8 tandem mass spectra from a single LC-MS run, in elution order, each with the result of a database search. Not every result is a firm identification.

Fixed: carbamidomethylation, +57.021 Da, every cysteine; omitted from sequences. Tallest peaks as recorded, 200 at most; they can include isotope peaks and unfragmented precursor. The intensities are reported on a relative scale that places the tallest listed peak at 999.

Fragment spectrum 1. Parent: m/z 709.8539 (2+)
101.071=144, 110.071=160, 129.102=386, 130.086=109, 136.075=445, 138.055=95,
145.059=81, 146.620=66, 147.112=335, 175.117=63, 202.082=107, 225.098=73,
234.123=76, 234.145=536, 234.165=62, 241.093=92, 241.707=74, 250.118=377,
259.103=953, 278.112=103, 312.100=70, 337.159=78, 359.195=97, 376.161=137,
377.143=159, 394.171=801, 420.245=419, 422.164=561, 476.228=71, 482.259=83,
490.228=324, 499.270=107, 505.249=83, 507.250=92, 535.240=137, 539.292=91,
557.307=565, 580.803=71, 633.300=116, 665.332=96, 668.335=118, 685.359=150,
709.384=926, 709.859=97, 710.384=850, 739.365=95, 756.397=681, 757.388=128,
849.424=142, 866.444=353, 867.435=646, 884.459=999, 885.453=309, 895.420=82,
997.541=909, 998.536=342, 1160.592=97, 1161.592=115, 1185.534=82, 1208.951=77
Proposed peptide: GSNYIQAQHSVSK (firm)
Mass error: -1.2 ppm
Share of listed intensity explained: 72%
Bond coverage: 10 of 12
Fragment annotation: 147.112 = y1 | 234.145 = y2 | 420.245 = y4 | 557.307 = y5 | 685.359 = y6 | 756.397 = y7 | 884.459 = y8 | 997.541 = y9 | 499.270 = y9^2+ | 1160.592 = y10 | 580.803 = y10^2+ | 145.059 = b2 | 259.103 = b3 | 422.164 = b4 | 129.102 = y1-18 | 130.086 = y1-17 | 539.292 = y5-18 | 668.335 = y6-17 | 739.365 = y7-17 | 866.444 = y8-18 | 867.435 = y8-17 | 241.093 = b3-18 | 535.240 = b10-17^2+ | 394.171 = a4 | 202.082 = int SN | 225.098 = int HS | 250.118 = int NY-28 | 278.112 = int NY | 337.159 = int AQH | 101.071 = immonium Q | 110.071 = immonium H | 136.075 = immonium Y | 998.536 = y9 13C | 1161.592 = y10 13C

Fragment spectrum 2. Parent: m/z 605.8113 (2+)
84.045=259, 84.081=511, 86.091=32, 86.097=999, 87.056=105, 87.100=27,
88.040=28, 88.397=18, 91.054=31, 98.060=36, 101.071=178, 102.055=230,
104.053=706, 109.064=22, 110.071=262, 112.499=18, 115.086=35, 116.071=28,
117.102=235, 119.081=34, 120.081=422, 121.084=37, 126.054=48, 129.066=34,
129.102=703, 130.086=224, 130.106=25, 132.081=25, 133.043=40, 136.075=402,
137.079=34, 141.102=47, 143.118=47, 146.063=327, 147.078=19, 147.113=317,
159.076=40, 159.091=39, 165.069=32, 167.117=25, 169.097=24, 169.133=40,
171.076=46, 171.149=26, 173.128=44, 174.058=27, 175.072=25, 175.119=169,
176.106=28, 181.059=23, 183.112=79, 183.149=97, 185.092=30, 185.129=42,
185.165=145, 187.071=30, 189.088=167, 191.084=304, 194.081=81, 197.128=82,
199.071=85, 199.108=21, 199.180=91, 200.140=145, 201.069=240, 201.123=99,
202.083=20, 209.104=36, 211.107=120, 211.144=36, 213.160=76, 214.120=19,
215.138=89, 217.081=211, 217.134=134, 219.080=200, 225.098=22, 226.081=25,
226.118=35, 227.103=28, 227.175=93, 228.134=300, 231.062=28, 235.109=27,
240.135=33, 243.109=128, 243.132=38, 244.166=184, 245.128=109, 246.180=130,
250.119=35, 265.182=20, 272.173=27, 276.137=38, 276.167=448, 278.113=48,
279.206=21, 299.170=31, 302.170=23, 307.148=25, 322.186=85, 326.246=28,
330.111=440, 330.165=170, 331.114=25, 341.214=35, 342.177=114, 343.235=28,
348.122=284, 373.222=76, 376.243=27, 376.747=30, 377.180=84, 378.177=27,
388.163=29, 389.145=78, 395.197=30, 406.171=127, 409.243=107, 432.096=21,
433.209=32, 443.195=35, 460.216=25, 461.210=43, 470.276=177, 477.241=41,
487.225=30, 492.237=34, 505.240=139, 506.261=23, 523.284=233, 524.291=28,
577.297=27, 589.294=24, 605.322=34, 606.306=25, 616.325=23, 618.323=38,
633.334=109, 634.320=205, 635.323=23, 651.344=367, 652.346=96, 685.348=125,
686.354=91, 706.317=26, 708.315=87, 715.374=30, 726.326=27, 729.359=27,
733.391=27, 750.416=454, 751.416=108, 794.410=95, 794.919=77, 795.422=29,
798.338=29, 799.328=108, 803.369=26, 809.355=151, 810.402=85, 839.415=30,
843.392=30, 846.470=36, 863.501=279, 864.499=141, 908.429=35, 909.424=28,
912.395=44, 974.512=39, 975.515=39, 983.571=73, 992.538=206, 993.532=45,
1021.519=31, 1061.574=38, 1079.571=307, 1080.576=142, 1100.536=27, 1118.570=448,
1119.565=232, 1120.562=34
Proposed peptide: MSELVQNYVK (firm)
Mass error: +1.4 ppm
Share of listed intensity explained: 59%
Bond coverage: 9 of 9
Fragment annotation: 147.113 = y1 | 246.180 = y2 | 409.243 = y3 | 523.284 = y4 | 651.344 = y5 | 750.416 = y6 | 863.501 = y7 | 992.538 = y8 | 1079.571 = y9 | 219.080 = b2 | 348.122 = b3 | 461.210 = b4 | 129.102 = y1-18 | 130.086 = y1-17 | 506.261 = y4-17 | 634.320 = y5-17 | 733.391 = y6-17 | 846.470 = y7-17 | 1061.574 = y9-18 | 201.069 = b2-18 | 330.111 = b3-18 | 443.195 = b4-18 | 191.084 = a2 | 433.209 = a4 | 185.165 = int LV-28 | 189.088 = int SE-28 | 199.071 = int SE-18 | 200.140 = int VQ-28 | 213.160 = int LV | 215.138 = int EL-28 | 217.081 = int SE | 228.134 = int VQ | 243.109 = int QN | 243.132 = int EL | 250.119 = int NY-28 | 278.113 = int NY | 330.165 = int SEL | 342.177 = int VQN | 377.180 = int NYV | 406.171 = int QNY | 505.240 = int VQNY | 84.045 = immonium E-18 | 84.081 = immonium K-17 | 86.097 = immonium L/I | 87.056 = immonium N | 101.071 = immonium Q | 102.055 = immonium E | 104.053 = immonium M | 136.075 = immonium Y | 87.100 = immonium L/I 13C | 130.106 = y1-18 13C | 137.079 = immonium Y 13C | 331.114 = b3-18 13C | 524.291 = y4 13C | 635.323 = y5-17 13C | 652.346 = y5 13C | 751.416 = y6 13C | 864.499 = y7 13C | 1080.576 = y9 13C

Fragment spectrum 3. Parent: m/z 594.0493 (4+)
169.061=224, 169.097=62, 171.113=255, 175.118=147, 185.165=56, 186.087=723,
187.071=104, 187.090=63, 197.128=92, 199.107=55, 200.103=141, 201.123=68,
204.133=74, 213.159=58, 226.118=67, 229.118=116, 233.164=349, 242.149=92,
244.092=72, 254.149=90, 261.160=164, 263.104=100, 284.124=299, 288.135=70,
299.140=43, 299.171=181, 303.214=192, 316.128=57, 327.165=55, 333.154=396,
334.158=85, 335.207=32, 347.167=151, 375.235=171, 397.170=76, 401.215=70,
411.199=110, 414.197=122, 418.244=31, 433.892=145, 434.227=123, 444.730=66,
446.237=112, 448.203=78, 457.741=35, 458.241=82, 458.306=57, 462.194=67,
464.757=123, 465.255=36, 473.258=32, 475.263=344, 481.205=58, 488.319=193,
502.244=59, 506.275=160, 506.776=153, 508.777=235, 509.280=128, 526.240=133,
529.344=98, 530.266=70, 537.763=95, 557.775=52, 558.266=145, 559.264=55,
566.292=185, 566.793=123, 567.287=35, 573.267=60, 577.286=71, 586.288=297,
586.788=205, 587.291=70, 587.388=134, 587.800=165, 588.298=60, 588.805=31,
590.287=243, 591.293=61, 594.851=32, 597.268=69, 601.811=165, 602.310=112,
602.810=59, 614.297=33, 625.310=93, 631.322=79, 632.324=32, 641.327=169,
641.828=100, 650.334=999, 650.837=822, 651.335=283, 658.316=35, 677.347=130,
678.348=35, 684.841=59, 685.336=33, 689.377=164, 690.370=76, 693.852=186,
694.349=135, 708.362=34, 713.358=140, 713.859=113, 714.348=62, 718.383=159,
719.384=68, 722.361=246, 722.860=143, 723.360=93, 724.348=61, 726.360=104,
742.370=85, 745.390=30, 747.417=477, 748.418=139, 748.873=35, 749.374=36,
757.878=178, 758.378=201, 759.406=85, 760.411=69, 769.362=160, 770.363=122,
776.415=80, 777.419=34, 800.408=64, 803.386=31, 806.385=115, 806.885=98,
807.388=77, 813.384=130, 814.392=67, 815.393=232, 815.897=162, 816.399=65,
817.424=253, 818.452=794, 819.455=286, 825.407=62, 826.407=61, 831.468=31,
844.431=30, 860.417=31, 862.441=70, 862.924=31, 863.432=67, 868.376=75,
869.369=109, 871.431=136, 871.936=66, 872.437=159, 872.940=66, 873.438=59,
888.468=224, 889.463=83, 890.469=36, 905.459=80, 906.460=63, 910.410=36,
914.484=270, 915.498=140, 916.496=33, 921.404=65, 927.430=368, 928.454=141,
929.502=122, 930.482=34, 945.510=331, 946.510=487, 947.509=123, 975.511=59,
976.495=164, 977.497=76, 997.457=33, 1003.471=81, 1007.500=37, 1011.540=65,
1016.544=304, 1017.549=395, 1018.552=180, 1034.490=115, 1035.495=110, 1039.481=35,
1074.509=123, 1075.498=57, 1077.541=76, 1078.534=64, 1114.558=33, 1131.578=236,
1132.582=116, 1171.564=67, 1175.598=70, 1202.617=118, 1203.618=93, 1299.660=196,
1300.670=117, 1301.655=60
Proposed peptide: none found

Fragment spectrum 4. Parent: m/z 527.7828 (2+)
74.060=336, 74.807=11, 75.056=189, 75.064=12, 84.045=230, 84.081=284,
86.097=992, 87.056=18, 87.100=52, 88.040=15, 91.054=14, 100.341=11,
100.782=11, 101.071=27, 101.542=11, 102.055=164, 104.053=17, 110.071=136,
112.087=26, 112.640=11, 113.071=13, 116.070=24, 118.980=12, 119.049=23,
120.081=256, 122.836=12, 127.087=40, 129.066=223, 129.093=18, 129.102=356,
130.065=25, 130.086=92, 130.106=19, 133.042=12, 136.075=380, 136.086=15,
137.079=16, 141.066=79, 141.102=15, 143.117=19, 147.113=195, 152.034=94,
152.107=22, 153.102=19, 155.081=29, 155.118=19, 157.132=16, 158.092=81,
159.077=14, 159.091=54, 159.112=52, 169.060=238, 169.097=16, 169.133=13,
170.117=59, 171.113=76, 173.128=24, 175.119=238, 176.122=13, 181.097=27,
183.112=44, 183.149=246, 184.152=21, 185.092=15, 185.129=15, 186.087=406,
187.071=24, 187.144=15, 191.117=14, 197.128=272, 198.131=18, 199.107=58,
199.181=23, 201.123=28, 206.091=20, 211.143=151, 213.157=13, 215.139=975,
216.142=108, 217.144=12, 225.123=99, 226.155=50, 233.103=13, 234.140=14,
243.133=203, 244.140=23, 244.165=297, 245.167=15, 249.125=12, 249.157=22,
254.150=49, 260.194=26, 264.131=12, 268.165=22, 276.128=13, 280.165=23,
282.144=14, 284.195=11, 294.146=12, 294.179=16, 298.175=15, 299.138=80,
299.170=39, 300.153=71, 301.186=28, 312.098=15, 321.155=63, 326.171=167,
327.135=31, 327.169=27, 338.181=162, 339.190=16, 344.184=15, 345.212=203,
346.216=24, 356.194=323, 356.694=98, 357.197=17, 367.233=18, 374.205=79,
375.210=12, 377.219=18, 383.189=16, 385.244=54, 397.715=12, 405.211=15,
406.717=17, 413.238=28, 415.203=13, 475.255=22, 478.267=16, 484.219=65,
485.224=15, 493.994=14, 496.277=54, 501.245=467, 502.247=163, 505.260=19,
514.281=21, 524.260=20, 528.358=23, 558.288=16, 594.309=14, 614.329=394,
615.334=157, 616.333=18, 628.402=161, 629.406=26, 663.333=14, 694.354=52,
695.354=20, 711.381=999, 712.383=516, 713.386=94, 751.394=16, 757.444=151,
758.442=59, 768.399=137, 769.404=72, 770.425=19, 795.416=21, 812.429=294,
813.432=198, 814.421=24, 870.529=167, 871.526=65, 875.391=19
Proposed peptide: EITPLYYR (firm)
Mass error: +1.5 ppm
Share of listed intensity explained: 59%
Bond coverage: 6 of 7
Fragment annotation: 175.119 = y1 | 338.181 = y2 | 501.245 = y3 | 614.329 = y4 | 711.381 = y5 | 356.194 = y5^2+ | 812.429 = y6 | 406.717 = y6^2+ | 243.133 = b2 | 344.184 = b3 | 158.092 = y1-17 | 321.155 = y2-17 | 484.219 = y3-17 | 694.354 = y5-17 | 397.715 = y6-18^2+ | 225.123 = b2-18 | 326.171 = b3-18 | 102.055 = a1 | 215.139 = a2 | 171.113 = int TP-28 | 181.097 = int TP-18 | 183.149 = int PL-28 | 199.107 = int TP | 211.143 = int PL | 299.138 = int YY-28 | 327.135 = int YY | 374.205 = int PLY | 475.255 = int TPLY | 74.060 = immonium T | 84.045 = immonium E-18 | 86.097 = immonium L/I | 112.087 = immonium R-17 | 136.075 = immonium Y | 75.064 = immonium T 13C | 87.100 = immonium L/I 13C | 137.079 = immonium Y 13C | 176.122 = y1 13C | 184.152 = int PL-28 13C | 216.142 = a2 13C | 217.144 = a2 13C2 | 356.694 = y5^2+ 13C | 357.197 = y5^2+ 13C2 | 375.210 = int PLY 13C | 485.224 = y3-17 13C | 502.247 = y3 13C | 615.334 = y4 13C | 616.333 = y4 13C2 | 695.354 = y5-17 13C | 712.383 = y5 13C | 713.386 = y5 13C2 | 813.432 = y6 13C

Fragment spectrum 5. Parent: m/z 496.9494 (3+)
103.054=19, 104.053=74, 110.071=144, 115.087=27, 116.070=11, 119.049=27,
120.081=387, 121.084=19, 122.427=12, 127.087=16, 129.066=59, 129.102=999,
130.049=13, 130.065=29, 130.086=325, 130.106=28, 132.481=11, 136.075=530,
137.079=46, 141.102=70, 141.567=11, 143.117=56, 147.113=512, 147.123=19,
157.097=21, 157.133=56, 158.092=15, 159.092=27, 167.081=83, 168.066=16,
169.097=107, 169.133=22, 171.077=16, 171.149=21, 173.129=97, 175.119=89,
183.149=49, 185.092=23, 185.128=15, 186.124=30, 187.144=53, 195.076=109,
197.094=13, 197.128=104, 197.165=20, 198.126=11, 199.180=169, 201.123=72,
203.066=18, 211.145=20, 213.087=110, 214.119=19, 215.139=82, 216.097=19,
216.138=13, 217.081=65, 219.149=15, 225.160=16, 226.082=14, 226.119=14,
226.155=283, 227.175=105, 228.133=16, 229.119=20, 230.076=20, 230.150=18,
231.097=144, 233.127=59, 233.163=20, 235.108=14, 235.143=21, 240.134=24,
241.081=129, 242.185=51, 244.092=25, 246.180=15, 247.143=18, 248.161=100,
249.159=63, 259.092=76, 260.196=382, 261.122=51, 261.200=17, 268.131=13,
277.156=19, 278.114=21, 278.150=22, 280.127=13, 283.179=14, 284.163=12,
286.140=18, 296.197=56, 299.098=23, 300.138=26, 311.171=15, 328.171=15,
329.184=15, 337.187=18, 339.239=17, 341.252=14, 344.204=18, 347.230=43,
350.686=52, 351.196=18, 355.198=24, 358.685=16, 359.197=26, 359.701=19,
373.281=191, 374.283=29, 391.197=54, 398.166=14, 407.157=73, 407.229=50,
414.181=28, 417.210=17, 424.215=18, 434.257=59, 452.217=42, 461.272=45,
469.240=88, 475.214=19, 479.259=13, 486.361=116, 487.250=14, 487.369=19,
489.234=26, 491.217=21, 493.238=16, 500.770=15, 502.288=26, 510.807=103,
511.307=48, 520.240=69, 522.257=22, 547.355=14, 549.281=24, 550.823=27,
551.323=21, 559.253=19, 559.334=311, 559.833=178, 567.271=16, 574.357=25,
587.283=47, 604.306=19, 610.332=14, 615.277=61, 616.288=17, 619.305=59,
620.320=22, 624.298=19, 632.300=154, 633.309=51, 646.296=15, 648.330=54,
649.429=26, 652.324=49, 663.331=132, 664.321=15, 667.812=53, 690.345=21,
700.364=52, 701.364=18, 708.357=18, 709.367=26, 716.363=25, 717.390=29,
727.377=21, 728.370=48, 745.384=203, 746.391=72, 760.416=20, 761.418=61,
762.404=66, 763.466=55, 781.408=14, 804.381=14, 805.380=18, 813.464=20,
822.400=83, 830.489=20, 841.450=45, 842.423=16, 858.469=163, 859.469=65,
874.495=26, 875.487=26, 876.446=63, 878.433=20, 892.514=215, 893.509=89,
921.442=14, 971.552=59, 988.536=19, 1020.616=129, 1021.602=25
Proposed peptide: EELPKENYIILK (firm)
Mass error: +1.9 ppm
Share of listed intensity explained: 49%
Bond coverage: 10 of 11
Fragment annotation: 147.113 = y1 | 260.196 = y2 | 373.281 = y3 | 187.144 = y3^2+ | 486.361 = y4 | 649.429 = y5 | 763.466 = y6 | 892.514 = y7 | 1020.616 = y8 | 510.807 = y8^2+ | 559.334 = y9^2+ | 259.092 = b2 | 129.102 = y1-18 | 130.086 = y1-17 | 242.185 = y2-18 | 874.495 = y7-18 | 875.487 = y7-17 | 550.823 = y9-17^2+ | 241.081 = b2-18 | 708.357 = b6-18 | 822.400 = b7-18 | 493.238 = b8-18^2+ | 231.097 = a2 | 337.187 = int PKE-18 | 339.239 = int LPK | 355.198 = int PKE | 391.197 = int NYI | 407.157 = int ENY | 469.240 = int PKEN | 520.240 = int ENYI | 632.300 = int PKENY | 745.384 = int PKENYI | 136.075 = immonium Y | 137.079 = immonium Y 13C | 261.200 = y2 13C | 374.283 = y3 13C | 511.307 = y8^2+ 13C | 551.323 = y9-17^2+ 13C | 559.833 = y9^2+ 13C | 633.309 = int PKENY 13C | 746.391 = int PKENYI 13C | 893.509 = y7 13C

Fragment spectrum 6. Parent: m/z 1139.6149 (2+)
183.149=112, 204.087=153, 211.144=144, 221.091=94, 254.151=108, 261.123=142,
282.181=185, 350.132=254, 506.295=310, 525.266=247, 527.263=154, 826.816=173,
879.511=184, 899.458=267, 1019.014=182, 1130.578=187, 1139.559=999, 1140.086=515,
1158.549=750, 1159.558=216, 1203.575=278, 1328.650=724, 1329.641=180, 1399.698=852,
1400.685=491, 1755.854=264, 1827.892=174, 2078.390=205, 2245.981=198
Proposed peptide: IKPLANEIAAVSDAAGNHPYVK (good)
Mass error: +1.5 ppm
Share of listed intensity explained: 47%
Bond coverage: 6 of 21
Fragment annotation: 506.295 = y4 | 1158.549 = y11 | 1328.650 = y13 | 1399.698 = y14 | 1755.854 = y17 | 1019.014 = y20^2+ | 183.149 = int PL-28 | 211.144 = int PL | 261.123 = int PY | 282.181 = int PLA | 525.266 = int PLANE | 1159.558 = y11 13C

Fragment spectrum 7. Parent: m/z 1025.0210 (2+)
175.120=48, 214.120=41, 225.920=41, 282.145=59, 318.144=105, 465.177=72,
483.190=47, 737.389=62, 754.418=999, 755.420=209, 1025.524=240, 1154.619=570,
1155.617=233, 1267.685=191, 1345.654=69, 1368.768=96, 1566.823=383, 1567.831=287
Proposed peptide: FTSM[Oxidation]PTTIGTLEPPLGNTR (good)
Mass error: +1.3 ppm
Share of listed intensity explained: 88%
Bond coverage: 6 of 18
Fragment annotation: 175.120 = y1 | 754.418 = y7 | 1154.619 = y11 | 1267.685 = y12 | 1368.768 = y13 | 1566.823 = y15 | 483.190 = b4 | 737.389 = y7-17 | 318.144 = b3-18 | 465.177 = b4-18 | 755.420 = y7 13C | 1155.617 = y11 13C | 1567.831 = y15 13C

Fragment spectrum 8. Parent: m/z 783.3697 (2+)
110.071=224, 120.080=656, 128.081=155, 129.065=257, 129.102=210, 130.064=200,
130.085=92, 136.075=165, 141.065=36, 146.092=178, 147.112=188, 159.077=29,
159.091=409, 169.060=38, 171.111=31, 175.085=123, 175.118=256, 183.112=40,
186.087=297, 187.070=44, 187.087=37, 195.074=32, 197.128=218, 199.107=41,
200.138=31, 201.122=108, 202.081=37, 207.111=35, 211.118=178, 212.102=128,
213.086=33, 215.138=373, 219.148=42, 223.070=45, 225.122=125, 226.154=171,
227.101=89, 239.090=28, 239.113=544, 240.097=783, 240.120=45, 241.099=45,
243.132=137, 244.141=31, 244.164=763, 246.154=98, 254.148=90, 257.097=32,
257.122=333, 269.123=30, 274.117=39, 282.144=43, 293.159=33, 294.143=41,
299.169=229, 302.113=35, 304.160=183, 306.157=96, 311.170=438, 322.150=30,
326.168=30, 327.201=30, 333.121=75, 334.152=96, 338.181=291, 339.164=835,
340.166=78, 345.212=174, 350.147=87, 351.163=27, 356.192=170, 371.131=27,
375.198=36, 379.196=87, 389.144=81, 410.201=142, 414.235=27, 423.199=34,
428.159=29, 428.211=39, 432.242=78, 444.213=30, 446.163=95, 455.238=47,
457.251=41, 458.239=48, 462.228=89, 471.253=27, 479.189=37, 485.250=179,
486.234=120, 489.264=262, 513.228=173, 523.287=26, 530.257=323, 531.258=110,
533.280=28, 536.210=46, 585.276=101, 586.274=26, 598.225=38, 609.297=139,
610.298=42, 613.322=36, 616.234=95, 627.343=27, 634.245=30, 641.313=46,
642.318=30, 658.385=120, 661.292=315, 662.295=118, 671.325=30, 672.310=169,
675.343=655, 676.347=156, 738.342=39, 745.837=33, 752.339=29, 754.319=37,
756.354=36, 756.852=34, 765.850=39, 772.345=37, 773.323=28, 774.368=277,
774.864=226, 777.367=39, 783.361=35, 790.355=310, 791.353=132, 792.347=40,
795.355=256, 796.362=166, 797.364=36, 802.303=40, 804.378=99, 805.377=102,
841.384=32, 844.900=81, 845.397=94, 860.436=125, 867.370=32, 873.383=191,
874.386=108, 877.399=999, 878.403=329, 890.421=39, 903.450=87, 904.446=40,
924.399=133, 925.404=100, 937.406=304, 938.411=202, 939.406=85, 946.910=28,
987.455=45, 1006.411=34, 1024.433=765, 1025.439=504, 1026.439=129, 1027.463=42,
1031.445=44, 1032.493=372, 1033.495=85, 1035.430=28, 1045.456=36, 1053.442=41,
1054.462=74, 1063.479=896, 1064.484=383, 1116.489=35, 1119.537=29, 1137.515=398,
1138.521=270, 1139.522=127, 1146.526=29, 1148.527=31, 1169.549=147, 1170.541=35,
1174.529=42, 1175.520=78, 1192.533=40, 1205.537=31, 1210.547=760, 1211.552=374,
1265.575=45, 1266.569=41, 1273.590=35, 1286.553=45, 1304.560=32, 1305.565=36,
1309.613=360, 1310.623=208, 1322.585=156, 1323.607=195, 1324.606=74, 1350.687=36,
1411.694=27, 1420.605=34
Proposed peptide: QQVFWSDWGSTPK (firm)
Mass error: -4.0 ppm
Share of listed intensity explained: 47%
Bond coverage: 10 of 12
Fragment annotation: 147.112 = y1 | 244.164 = y2 | 345.212 = y3 | 432.242 = y4 | 489.264 = y5 | 675.343 = y6 | 877.399 = y8 | 1063.479 = y9 | 1210.547 = y10 | 1309.613 = y11 | 257.122 = b2 | 356.192 = b3 | 1322.585 = b11 | 129.102 = y1-18 | 130.085 = y1-17 | 226.154 = y2-18 | 327.201 = y3-18 | 414.235 = y4-18 | 471.253 = y5-18 | 1045.456 = y9-18 | 1192.533 = y10-18 | 239.113 = b2-18 | 240.097 = b2-17 | 339.164 = b3-17 | 485.250 = b4-18 | 486.234 = b4-17 | 671.325 = b5-18 | 672.310 = b5-17 | 873.383 = b7-18 | 1116.489 = b9-18 | 1304.560 = b11-18 | 774.368 = p-18^2+ | 171.111 = int TP-28 | 199.107 = int TP | 274.117 = int WS | 302.113 = int DW | 306.157 = int FW-28 | 334.152 = int FW | 371.131 = int WSD-18 | 375.198 = int QVF | 389.144 = int WSD | 446.163 = int SDWG | 536.210 = int FWSD | 120.080 = immonium F | 159.091 = immonium W | 241.099 = b2-17 13C | 340.166 = b3-17 13C | 676.347 = y6 13C | 774.864 = p-18^2+ 13C | 874.386 = b7-18 13C | 878.403 = y8 13C | 1064.484 = y9 13C | 1211.552 = y10 13C | 1305.565 = b11-18 13C | 1310.623 = y11 13C

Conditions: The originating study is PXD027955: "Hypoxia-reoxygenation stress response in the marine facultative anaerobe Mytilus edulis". Species sampled: Mytilus edulis. The sample: material: digestive gland mitochondria; extract: phosphoprotein enrichment; treatment: hypoxia-reoxygenation (10 min anoxia, 15 min reoxygenation). Digestion of the proteins employed trypsin. Measurements were performed with Q Exactive as the instrument.